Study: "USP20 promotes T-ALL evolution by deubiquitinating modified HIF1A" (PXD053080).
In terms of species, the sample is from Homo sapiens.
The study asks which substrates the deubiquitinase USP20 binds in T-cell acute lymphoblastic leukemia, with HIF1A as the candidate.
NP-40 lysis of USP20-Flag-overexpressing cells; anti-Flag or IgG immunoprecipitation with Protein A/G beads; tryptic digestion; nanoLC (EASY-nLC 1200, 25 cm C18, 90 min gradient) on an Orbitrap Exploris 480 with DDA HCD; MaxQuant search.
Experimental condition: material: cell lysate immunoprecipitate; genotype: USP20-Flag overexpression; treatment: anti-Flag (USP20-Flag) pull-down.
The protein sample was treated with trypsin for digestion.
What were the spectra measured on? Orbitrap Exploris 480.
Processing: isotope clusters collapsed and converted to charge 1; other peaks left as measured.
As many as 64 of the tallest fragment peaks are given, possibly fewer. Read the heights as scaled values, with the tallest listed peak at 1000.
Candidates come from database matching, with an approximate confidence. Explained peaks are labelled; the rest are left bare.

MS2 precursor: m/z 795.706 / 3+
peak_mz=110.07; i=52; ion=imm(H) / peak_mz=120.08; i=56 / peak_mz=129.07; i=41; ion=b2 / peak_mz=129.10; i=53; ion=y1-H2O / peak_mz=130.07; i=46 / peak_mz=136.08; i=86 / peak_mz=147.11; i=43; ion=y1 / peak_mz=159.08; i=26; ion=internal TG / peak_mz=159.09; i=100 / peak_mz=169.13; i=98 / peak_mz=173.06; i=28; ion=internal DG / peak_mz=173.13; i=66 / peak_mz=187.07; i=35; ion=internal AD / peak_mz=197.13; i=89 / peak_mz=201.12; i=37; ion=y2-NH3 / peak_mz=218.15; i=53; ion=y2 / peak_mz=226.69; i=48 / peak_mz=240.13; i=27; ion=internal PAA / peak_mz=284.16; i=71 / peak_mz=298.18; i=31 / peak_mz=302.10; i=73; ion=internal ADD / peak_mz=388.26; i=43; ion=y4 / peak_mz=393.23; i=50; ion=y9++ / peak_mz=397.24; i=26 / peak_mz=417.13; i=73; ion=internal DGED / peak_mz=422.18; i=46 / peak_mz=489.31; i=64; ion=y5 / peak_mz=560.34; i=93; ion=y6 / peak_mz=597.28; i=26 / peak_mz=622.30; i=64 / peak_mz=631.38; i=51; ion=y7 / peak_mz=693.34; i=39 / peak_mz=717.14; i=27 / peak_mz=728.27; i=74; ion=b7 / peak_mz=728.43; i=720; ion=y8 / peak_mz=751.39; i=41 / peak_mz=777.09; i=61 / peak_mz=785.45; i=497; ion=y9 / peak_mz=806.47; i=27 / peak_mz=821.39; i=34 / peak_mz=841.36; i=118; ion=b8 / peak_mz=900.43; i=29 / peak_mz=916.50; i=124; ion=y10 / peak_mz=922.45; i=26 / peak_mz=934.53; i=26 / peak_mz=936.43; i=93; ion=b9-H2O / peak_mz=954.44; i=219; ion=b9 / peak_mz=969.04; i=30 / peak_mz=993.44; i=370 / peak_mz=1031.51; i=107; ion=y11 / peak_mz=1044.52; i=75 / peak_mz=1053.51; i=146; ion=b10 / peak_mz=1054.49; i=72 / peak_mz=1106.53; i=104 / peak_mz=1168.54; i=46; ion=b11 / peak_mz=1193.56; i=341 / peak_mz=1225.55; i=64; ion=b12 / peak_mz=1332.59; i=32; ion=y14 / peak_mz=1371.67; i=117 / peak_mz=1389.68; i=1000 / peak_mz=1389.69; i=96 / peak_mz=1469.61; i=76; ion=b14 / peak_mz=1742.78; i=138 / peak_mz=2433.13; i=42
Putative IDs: {"GADDTMHILVDGEDMGPAATGIAK": 0.99}
Modifications: none
Formula: C99H161N27O37S2
Intensity explained: 47%
Bond coverage: 17 of 23
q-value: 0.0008
Source protein: Neuralized-like protein 4 (NEURL4, Q96JN8)
Location: 1043-1066
Species: Homo sapiens
Neutral mass: 2384.096 Da
Order taken from the database: G1-A2, D3-H7, G21-I22